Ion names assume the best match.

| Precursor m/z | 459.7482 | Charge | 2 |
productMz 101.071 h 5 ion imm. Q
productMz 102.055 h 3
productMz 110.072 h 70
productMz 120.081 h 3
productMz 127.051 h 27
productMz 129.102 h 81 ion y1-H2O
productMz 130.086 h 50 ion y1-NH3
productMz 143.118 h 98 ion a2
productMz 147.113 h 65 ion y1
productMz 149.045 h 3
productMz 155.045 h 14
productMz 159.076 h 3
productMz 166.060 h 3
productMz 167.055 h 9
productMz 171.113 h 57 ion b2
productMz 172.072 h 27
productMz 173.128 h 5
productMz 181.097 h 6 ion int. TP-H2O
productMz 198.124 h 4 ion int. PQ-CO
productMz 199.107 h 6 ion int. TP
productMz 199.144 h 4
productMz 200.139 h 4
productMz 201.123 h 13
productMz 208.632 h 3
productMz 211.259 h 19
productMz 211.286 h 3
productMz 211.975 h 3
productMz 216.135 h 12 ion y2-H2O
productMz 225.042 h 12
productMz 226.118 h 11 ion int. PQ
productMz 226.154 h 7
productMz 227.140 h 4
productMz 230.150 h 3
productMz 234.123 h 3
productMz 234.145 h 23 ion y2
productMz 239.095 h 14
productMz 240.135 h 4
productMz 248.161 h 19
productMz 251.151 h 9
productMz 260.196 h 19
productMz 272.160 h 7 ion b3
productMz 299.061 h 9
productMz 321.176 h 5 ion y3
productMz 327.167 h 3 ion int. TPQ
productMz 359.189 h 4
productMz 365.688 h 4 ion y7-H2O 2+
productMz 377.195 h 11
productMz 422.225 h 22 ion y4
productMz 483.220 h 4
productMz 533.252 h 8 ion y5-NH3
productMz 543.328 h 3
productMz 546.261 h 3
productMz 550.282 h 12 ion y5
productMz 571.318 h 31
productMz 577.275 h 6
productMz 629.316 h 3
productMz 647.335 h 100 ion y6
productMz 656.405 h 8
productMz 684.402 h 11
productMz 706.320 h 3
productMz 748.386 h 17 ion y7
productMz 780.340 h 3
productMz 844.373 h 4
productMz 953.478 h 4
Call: GLTPQTSSK (99%)
Monoisotopic mass: 917.4818 Da
Error: +0.0 ppm
Intensity explained: 59%
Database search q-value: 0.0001
Order taken from the database: G1-L2

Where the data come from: Sampled organism(s): Bacillus subtilis subsp. subtilis str. 168. Digestion enzyme: trypsin. Instrument of acquisition: Q Exactive.